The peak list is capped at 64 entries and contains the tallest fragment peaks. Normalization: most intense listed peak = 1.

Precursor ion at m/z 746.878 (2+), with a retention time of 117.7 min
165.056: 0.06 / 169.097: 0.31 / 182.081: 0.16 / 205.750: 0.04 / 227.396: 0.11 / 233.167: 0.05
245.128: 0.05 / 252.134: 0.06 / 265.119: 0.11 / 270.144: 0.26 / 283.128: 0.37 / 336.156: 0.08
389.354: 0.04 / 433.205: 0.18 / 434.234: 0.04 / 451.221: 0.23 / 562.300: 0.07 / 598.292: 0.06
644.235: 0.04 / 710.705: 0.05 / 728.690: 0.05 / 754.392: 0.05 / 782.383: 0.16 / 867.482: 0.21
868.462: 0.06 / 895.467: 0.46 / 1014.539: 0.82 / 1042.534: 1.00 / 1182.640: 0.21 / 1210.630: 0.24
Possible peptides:
1) YRLEGYLFPATY, 0.99
Elemental formula: C73H101N15O19; Calculated mass: 1491.7398 Da; Share of listed intensity explained: 83%; Bond coverage: 6 of 11; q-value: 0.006; Neutral mass: 1491.741 Da; Termini: one end was not made by the enzyme; Residues the ladder does not order: Y1-E4, G5-Y6, P9-A10
Fragment matches:
1042.53 b8
1014.54 a8
895.47 b7
283.13 y2
169.10 int PA
270.14 int PAT
1210.63 b10
451.22 y4
433.21 y4-H2O
182.08 y1
782.38 b6
265.12 y2-H2O
336.16 y3-H2O
562.30 b4
598.29 y5
252.13 int PAT-H2O
754.39 a6
245.13 int FP

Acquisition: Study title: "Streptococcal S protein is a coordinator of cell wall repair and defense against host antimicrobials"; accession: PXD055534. The sample under study is from Streptococcus pneumoniae D39. The sample: strain: D39; material: cell lysate; medium: C+Y medium; time: exponential phase (OD600 0.2); extract: GFP-Trap pull-down. Enzyme used for proteolysis: trypsin. MS instrument: Orbitrap Exploris 480.